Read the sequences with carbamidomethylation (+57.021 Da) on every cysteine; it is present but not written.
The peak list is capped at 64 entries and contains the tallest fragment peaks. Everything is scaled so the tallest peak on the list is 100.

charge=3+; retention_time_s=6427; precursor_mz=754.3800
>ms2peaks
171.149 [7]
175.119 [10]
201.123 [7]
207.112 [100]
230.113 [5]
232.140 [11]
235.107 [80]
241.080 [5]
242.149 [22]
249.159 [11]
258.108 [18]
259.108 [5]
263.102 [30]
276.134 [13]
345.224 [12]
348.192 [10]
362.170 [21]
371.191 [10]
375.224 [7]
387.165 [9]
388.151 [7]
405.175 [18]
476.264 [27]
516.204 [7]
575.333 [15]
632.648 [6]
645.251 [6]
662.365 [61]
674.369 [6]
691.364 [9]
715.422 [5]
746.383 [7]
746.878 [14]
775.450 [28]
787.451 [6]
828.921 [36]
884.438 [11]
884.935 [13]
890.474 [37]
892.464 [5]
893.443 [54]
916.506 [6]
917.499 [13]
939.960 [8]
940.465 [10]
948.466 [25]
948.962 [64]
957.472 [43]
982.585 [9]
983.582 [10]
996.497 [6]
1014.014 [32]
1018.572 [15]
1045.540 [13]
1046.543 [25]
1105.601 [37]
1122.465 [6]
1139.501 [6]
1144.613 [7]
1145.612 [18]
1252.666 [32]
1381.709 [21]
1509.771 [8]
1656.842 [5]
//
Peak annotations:
175.12,y1+
201.12,internal-IS
207.11,a2+
230.11,internal-QE-CO
232.14,y2+
235.11,b2+
242.15,internal-IQ
258.11,internal-QE
276.13,internal-FQ
345.22,y3+
348.19,b3+
371.19,internal-IQE
387.17,internal-QEF-H2O
405.18,internal-QEF
476.26,y4+
575.33,y5+
662.37,y6+
691.36,y12++
746.38,y13-H2O++
746.88,y13-NH3++
775.45,y7+
828.92,y14++
884.44,b15-H2O++
884.94,b15-H2O++ iso1
890.47,y8+
893.44,b15++
948.47,y16-H2O++
948.96,y16-NH3++
957.47,y16++
1014.01,y17++
1018.57,y9+
1105.60,y10+
1139.50,b9-NH3+
1252.67,y11+
1381.71,y12+
1509.77,y13+
1656.84,y14+
Suggested sequence: AYIQEFQEFSKN[Deamidated]ISVMLGR, probability 0.99
Modified residues: deamidation on N12 | Molecular formula: C102H157N25O31S | Theoretical neutral mass: 2260.1198 Da | Precursor error: -0.7 ppm | Intensity explained: 78% | From protein: Olfactomedin-like protein 1 (OLFML1, Q6UWY5) | Taxon: Homo sapiens | Measured neutral mass: 2260.118 Da | Residues the ladder does not order: A1-Y2, Q4-E5

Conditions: The sample comes from Homo sapiens. The sample: material: lung tissue; clinical group: adjacent non-malignant lung tissue; method: nanoLC-MS/MS, Q Exactive Plus, data-dependent, label-free. Cleavage enzyme: trypsin. The technique used to fragment the peptides was HCD.